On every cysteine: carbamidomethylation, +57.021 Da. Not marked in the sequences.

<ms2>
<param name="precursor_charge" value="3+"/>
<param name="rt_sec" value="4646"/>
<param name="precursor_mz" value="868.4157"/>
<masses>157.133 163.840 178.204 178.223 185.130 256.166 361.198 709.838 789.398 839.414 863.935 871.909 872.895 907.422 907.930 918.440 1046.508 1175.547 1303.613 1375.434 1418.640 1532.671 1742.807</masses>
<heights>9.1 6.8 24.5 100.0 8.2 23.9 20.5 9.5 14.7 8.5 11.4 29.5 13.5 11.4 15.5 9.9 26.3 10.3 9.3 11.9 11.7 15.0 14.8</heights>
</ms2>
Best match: ALALNCFAPINDQEGAEAK(gg)DWR (confidence 99%)
Modifications: a diglycine remnant of ubiquitin on K19
Mass error: +0.7 ppm
Cleavages seen: 12 of 21
Protein match: E3 ubiquitin-protein ligase UHRF1 (UHRF1, Q96T88)
Protein positions: 507-528
Species: Homo sapiens
Order not fixed by the main ion series: A1-L2, L4-F7, P9-I10, G15-A16, A18-D20, W21-R22
Labelled peaks: 157.133 [a2]; 185.130 [b2]; 256.166 [b3]; 361.198 [y2]; 789.398 [y5]; 871.909 [y14^2+]; 907.422 [y15^2+]; 907.930 [y15^2+ isotope]; 918.440 [y6]; 1046.508 [y8]; 1175.547 [y9]; 1303.613 [y10]; 1418.640 [y11]; 1532.671 [y12]; 1742.807 [y14]

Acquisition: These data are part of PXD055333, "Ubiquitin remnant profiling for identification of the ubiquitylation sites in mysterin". Sample source (organism): Homo sapiens. The sample: strain: HEK293T; material: cells; genotype: mysterin wild type overexpression; extract: K-ε-GG ubiquitin remnant peptide enrichment. Proteins were proteolysed with trypsin. MS/MS on Orbitrap Fusion Lumos, fragmentation by HCD.